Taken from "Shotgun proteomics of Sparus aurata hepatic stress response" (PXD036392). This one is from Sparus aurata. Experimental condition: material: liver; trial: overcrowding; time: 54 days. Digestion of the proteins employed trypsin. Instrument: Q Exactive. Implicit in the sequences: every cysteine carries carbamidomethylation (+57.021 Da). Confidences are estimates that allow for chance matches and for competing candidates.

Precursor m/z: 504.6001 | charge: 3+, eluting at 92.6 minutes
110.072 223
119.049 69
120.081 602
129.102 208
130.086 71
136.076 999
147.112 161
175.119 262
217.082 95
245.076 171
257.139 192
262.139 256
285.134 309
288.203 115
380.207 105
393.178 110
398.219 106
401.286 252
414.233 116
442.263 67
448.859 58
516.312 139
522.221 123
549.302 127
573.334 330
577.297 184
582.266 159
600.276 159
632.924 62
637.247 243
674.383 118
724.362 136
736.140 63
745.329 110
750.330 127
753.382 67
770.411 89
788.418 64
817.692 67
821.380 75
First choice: KGDLYFNTGDLLR (99%)
Mods: none; Elemental formula: C68H106N18O21; Calculated monoisotopic mass: 1510.7780 Da; Share of listed intensity explained: 52%; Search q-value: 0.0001; Protein match: long-chain-fatty-acid--CoA ligase (zgc:101540, A0A671VUI8); Protein positions: 461-473; Neutral mass: 1510.778 Da; Order taken from the database: K1-L4
Annotation:
| m/z | ion |
|---|---|
| 120.081 | immonium F |
| 136.076 | immonium Y |
| 175.119 | y1 |
| 288.203 | y2 |
| 401.286 | y3 |
| 414.233 | b4 |
| 516.312 | y4 |
| 549.302 | a5 |
| 573.334 | y5 |
| 577.297 | b5 |
| 674.383 | y6 |
| 724.362 | b6 |
| 770.411 | y7-H2O |
| 788.418 | y7 |
| 821.380 | b7-NH3 |
Further peaks fit a co-eluting peptide: HFIDSYLDEMDK (3+, m/z 504.89): y1 147.112, y2 262.139, b2 285.134, y3 393.178, b3 398.219, y4 522.221, b5 600.276, y5 637.247, y6 750.330